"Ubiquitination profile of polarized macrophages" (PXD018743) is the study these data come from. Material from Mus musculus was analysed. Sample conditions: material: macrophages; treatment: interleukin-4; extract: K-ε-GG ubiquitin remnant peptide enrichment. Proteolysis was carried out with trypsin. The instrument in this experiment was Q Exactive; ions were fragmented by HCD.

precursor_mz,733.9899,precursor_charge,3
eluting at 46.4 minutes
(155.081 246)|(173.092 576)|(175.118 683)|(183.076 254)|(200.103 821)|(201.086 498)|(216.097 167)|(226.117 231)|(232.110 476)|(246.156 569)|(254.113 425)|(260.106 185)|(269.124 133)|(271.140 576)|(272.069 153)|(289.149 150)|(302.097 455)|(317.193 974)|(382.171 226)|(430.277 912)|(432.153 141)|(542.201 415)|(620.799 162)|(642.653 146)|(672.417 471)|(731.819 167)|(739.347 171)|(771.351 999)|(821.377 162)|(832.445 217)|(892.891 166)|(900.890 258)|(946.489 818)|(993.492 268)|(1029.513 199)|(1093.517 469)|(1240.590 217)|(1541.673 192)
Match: EAAQC(+57.02)VGDEFM(+15.99)NC(+57.02)K(+114.04)LAAR (confidence 0.99)
Elemental formula: C88H142N28O32S3 | Calculated mass: 2198.9507 Da | Precursor mass error: -1.3 ppm | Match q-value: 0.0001 | Protein: Sorting nexin-8 (Snx8, Q8CFD4) | Protein positions: 183-200 | Measured neutral mass: 2198.948 Da
Marked peaks: 771.35 is y12^2, 317.19 is y3, 430.28 is y4, 200.10 is int(AQ), 946.49 is y7, 175.12 is y1, 173.09 is a2, 271.14 is int(AAQ), 246.16 is y2, 201.09 is b2, 232.11 is int(C(+57.02)V-CO), 672.42 is y5, 1093.52 is y8, 302.10 is int(GDE), 254.11 is b3-H2O, 542.20 is b5-H2O, 900.89 is y14^2, 183.08 is b2-H2O, 382.17 is b4-H2O, 832.45 is y6, 1240.59 is y9, 1541.67 is y12, 260.11 is int(C(+57.02)V), 739.35 is y12-CH4SO^2, 620.80 is y9^2, 432.15 is int(C(+57.02)VGD)